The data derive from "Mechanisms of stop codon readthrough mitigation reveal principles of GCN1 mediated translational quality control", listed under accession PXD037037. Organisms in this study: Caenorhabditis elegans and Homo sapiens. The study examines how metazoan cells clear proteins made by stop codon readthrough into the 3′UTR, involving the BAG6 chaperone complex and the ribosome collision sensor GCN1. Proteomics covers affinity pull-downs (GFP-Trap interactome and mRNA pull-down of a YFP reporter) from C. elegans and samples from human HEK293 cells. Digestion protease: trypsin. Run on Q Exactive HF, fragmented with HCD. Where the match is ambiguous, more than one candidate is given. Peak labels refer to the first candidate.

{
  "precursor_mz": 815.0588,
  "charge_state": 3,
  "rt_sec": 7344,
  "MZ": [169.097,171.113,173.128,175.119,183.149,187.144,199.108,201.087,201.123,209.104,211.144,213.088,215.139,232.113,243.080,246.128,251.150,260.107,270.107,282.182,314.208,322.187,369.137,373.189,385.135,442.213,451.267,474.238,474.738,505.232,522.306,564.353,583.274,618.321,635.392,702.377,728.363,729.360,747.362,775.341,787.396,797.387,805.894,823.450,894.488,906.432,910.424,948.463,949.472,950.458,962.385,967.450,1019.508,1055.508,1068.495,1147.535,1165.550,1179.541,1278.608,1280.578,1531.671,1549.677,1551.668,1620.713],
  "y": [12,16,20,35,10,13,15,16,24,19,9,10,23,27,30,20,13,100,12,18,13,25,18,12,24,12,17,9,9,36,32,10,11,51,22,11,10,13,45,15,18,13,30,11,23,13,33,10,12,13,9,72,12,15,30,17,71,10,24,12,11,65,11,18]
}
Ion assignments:
175.119 → y1
505.232 → y4
618.321 → y5
747.362 → y6
910.424 → y7
967.450 → y8
1068.495 → y9
1165.550 → y10
583.274 → y10^2
1280.578 → y11
1549.677 → y14
775.341 → y14^2
1620.713 → y15
260.107 → b2
373.189 → b3
823.450 → b7
894.488 → b8
1278.608 → b12
729.360 → y6-18
1147.535 → y10-18
1531.671 → y14-18
442.213 → b4-18
232.113 → a2
169.097 → int(AP)
171.113 → int(PT-28)
173.128 → int(IS-28)
199.108 → int(PT)
201.123 → int(IS)
209.104 → int(HA)
213.088 → int(DP)
251.150 → int(LH)
270.107 → int(PGD)
314.208 → int(ISI)
322.187 → int(LHA)
385.135 → int(PGDD)
451.267 → int(SILH)
474.238 → int(C[Carbamidomethyl]ISI)
Proposed peptide: VC[Carbamidomethyl]ISILHAPGDDPTGYELSNER
Posterior probability: 99%
PTMs: carbamidomethylation on C2 | Elemental formula: C104H163N29O37S | Theoretical neutral mass: 2442.1485 Da | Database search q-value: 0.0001 | Residues the ladder does not order: V1-C2, S4-H7, P9-D11, S19-E21